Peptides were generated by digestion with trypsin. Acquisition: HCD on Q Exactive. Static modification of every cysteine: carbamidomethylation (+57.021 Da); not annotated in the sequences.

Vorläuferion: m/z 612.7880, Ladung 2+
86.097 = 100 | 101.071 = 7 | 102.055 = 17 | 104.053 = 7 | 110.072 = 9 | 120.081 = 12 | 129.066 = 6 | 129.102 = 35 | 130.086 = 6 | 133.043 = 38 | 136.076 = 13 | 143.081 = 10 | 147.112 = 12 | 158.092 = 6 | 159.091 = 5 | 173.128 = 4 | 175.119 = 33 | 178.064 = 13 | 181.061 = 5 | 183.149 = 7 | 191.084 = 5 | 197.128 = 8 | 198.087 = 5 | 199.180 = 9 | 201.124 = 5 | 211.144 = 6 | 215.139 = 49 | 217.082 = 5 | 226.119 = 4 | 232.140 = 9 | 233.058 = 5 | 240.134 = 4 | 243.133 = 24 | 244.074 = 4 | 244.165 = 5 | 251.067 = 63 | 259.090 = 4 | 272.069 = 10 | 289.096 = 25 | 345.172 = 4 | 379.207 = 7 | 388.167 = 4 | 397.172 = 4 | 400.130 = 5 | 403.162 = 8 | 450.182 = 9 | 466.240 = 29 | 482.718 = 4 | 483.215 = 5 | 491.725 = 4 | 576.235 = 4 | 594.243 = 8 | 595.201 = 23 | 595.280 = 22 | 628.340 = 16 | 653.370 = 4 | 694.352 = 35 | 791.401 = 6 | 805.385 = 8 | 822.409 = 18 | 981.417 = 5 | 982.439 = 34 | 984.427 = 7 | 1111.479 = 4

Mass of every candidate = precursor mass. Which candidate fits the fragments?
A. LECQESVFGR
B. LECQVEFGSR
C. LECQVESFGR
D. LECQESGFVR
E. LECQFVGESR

C, i.e. LECQVESFGR. Counting the matched b and y ions gives 10 for A, 10 for B, 12 for C, 8 for D and 8 for E.

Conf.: high, 99%
Fragment assignments: immonium L/I (86.097); a2 (215.139); immonium C(cam) (133.043); y6 (694.352); y8 (982.439); y1 (175.119); y4 (466.240); CQ internal (289.096); b2 (243.133); y5 (595.280); y7 (822.409); immonium E (102.055); immonium F (120.081); y2 (232.140); y7-NH3 (805.385); b3 (403.162); y3 (379.207); immonium Q (101.071); y1-NH3 (158.092); y8-NH3²⁺ (483.215); ES internal (217.082); y9 (1111.479); y8²⁺ (491.725); CQV internal (388.167); y8-H2O²⁺ (482.718)